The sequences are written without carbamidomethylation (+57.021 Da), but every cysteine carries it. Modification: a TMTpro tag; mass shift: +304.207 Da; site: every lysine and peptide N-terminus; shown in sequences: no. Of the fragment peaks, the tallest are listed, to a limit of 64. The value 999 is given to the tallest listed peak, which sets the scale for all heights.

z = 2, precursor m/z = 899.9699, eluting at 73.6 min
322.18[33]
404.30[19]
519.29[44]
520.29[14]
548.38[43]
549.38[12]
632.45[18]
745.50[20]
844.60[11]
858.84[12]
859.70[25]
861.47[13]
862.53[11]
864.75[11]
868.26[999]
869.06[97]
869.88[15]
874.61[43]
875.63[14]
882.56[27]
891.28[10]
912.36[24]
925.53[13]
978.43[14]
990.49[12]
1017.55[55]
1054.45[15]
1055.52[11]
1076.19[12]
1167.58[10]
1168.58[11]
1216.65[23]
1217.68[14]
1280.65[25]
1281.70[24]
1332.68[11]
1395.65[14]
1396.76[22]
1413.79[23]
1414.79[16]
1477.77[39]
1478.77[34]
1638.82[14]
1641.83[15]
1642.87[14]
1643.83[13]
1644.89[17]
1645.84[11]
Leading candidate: VDIIENQVM(ox)DFR
Assignment confidence: fairly confident, 90%
Modified residues: oxidation on M9; Precursor mass error: -0.2 ppm; Explained intensity: 15%; Bond coverage: 4 of 11; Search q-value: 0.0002; Protein's organism: Homo sapiens
Explained peaks:
322.18 → y2+
1280.65 → y10+
519.29 → b2+
745.50 → b4+
874.61 → b5+
1477.77 → b10+
520.29 → b2+ isotope
875.63 → b5+ isotope
1281.70 → y10+ isotope
1478.77 → b10+ isotope

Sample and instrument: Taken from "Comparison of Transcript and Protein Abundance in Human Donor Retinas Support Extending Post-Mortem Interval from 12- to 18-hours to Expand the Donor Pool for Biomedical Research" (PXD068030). Material from Homo sapiens was analysed. Recorded for this sample: material: retina (macular punch inferior to fovea); mixed in multiplex: post-mortem interval 12 h and 18 h, 7 donors; fraction: high pH fraction 21% acetonitrile. Protease used: trypsin. For these measurements the instrument was Orbitrap Eclipse and fragmentation was done by CID. The fragment scans are low resolution (about ±0.5 m/z).